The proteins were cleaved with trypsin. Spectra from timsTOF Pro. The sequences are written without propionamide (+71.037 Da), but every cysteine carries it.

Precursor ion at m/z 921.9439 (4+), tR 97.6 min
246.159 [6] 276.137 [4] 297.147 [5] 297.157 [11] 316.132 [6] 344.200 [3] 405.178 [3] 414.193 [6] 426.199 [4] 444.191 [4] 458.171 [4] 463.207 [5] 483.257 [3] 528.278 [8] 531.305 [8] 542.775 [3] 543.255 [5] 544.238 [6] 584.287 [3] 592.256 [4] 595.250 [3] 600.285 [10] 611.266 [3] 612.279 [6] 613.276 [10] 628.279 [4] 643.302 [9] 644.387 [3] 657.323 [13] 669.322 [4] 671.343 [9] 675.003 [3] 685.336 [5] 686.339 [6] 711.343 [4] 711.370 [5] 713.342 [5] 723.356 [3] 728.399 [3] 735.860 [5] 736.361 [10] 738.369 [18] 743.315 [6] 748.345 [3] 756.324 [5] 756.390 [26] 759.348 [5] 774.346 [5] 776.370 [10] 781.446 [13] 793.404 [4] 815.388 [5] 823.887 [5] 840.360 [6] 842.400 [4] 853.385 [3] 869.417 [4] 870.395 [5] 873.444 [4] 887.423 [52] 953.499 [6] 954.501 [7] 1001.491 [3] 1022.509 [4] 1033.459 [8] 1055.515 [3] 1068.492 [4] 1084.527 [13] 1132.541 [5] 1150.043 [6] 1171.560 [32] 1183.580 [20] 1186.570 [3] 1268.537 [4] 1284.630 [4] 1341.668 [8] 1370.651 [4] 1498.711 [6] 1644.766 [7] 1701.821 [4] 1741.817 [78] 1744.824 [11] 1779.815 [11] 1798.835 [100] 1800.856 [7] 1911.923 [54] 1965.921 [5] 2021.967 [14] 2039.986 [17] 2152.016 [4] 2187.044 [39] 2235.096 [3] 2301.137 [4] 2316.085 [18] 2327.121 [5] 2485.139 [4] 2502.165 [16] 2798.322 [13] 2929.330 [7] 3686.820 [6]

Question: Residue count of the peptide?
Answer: 33 residues long.

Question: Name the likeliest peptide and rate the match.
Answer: IAGTNAEVMPAQWEFQIGPCEGISMGDHLWVAR
Reliability: very high, 99%

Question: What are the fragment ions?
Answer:
1798.835 → y16
1741.817 → y15
1911.923 → y17
887.423 → b9
2187.044 → y19
1171.560 → y10
756.390 → b8
1183.580 → b12
738.369 → b8-H2O
2316.085 → y20
2039.986 → y18
2502.165 → y21
2021.967 → y18-H2O
1084.527 → y9
657.323 → b7
2798.322 → y24
781.446 → y6
297.157 → int PAQ
600.285 → y16+++
736.361 → y13++ isotope
671.343 → y12++
1341.668 → y12
531.305 → y4
528.278 → b6
1644.766 → y14
954.501 → y8 isotope
2929.330 → y25
612.279 → int PAQWE
953.499 → y8
246.159 → y2
1498.711 → b14
1150.043 → y20-NH3++
316.132 → int WE
735.860 → y13++
759.348 → int PAQWEF
870.395 → b9-NH3
2485.139 → y21-NH3
458.171 → int GPCE
869.417 → b9-H2O
276.137 → int FQ
444.191 → int QWE
405.178 → int EFQ
728.399 → a8
542.775 → y9++
1055.515 → b11
644.387 → y5

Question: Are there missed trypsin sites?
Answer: Missed sites: 0.